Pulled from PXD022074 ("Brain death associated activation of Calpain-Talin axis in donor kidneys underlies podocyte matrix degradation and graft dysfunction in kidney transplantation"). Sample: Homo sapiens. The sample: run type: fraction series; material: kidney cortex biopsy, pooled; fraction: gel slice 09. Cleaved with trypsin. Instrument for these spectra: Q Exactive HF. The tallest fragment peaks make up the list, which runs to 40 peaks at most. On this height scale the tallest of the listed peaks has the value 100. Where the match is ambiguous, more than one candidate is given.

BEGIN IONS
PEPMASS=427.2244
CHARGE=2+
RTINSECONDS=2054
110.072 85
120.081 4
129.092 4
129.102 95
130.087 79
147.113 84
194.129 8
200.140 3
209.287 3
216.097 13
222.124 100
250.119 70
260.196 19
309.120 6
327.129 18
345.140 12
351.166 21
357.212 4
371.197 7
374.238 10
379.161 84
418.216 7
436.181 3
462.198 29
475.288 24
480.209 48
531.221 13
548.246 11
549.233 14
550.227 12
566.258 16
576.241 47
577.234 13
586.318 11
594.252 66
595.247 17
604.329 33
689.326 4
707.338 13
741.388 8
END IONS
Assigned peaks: 147.113 (y1 +K), 260.196 (y2 +I), 374.238 (y3 +N), 480.209 (b4), 594.252 (b5 +N), 707.338 (b6 +I), 129.102 (y1-H2O), 130.087 (y1-NH3), 357.212 (y3-NH3), 462.198 (b4-H2O), 576.241 (b5-H2O), 689.326 (b6-H2O), 566.258 (a5), 418.216 (parent-H2O++)
Call: QYTSNIK - leaning
Neutral mass: 852.434 Da